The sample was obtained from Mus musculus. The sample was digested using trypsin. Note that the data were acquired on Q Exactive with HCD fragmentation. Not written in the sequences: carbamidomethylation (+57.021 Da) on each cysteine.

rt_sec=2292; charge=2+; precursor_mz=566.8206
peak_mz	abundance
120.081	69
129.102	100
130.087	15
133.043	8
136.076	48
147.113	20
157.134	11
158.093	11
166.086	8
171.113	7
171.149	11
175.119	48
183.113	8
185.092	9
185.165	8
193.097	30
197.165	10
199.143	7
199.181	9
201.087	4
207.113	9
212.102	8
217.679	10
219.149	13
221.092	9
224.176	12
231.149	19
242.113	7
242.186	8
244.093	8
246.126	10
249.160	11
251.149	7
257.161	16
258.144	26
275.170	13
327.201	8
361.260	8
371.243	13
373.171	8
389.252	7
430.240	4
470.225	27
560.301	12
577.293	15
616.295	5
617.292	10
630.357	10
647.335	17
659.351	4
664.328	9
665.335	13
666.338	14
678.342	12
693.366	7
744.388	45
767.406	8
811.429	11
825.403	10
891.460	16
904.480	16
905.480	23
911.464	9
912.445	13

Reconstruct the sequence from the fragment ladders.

The precursor at m/z 566.8206 with charge 2+ has a neutral mass of 1131.627 Da.

Take water plus a proton (19.018) as the start and read the y series from the C-terminus:
y1 147.113: +128.095 = K
y2 275.170: +128.057 = Q
y ion 560.301: +285.131 = a gap that may be E + R, or V + W (this step gives no order)
y ion 647.335: +87.034 = S
y ion 744.388: +97.053 = P
y ion 891.460: +147.072 = F
From the final y ion to the full peptide (MH+): 241.17 = a gap that may be K + L/I (this step gives no order)

Take a proton (1.007) as the start and read the b series from the N-terminus:
b2 242.186: +241.179 = a gap that may be K + L/I (this step gives no order)
b3 389.252: +147.066 = F
b ion 630.357: +241.105 = an unread stretch

Given the precursor mass, the b ion at 630.357 and the y ion at 560.301 break bonds that are 57.02 apart: G
Given the precursor mass, the b ion at 630.357 and the y ion at 275.170 break bonds that are 228.11 apart: a gap that may be D + L/I, or E + V (this step gives no order)

So far the sequence reads {241.179}FPSG{228.11}QK, with masses in place of the unread parts.

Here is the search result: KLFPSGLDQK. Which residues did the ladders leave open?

KL weighs 241.179, for the gap of 241.179.
LD weighs 228.111, for the gap of 228.11.
Whole peptide: calculated 1131.629 Da, measured 1131.627.

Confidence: 0.99
Peaks accounted for:
120.081  immonium F
129.102  y1-H2O
130.087  y1-NH3
147.113  y1
224.176  b2-H2O
242.113  PSG internal
242.186  b2
257.161  y2-H2O
258.144  y2-NH3
275.170  y2
361.260  a3
371.243  b3-H2O
373.171  y3-NH3
389.252  b3
470.225  PSGLD internal
560.301  y5
630.357  b6
647.335  y6
744.388  y7
891.460  y8